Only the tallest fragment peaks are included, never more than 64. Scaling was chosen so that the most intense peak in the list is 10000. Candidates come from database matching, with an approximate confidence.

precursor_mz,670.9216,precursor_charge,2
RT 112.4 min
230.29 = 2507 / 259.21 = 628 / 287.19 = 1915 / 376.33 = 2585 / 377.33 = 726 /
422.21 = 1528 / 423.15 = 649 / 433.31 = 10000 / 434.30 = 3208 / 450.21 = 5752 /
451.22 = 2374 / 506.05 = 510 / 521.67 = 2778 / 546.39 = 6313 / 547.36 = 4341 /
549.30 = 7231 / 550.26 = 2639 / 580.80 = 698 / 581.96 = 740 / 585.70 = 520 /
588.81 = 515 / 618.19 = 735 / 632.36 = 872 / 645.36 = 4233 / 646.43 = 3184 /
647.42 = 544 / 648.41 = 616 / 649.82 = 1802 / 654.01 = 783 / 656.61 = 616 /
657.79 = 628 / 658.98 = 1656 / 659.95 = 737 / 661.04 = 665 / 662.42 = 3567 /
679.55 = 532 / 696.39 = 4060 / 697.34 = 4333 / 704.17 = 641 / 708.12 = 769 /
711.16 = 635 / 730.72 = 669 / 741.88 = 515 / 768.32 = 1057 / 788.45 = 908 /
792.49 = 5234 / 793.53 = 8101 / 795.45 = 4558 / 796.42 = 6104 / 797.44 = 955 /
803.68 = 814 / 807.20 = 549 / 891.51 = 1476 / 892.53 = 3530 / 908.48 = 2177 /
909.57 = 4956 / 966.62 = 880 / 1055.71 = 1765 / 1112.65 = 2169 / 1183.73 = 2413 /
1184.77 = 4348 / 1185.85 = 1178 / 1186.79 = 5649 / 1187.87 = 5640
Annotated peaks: y2 at 433.31 | b3 at 549.30 | y3 at 546.39 | b2 at 450.21 | y5 at 792.49 | b5 at 795.45 | y4 at 645.36 | b4 at 696.39 | y2 iso1 at 434.30 | b3 iso1 at 550.26 | y1 at 376.33 | b2 iso1 at 451.22 | b6 at 908.48 | b1 at 287.19 | a2 at 422.21 | y6 at 891.51 | y1 iso1 at 377.33 | a1 at 259.21
Match: [+229.1629]-GYVFVIGK[+229.1629]
Confidence: almost certain, 99%
Modified residues: a TMT 6/10/11-plex tag on the N-terminus and a TMT 6/10/11-plex tag on K8; Chemical formula: C60[13C]8H107N11[15N]2O14; Calculated monoisotopic mass: 1339.8270 Da; Share of listed intensity explained: 43%; Bonds covered: 7 of 7; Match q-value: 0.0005; Source protein: 40S ribosomal protein S4 (PAPYR_1724, A0ABQ8UVP0); Species: Paratrimastix pyriformis; Cleavage: one end was not made by the enzyme; Order not shown by the fragments: none

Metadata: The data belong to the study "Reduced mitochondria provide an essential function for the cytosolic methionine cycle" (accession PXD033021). Species sampled: Paratrimastix pyriformis. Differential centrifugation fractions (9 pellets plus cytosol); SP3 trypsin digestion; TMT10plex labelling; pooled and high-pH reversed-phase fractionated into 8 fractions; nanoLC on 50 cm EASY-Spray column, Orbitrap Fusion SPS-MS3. The sample: material: cells; tmt channels: differential centrifugation subcellular fractions (LOPIT). Enzymatic digestion was performed using trypsin. Recorded with CID fragmentation (instrument: Orbitrap Fusion). The fragment scans are low resolution (about ±0.5 m/z).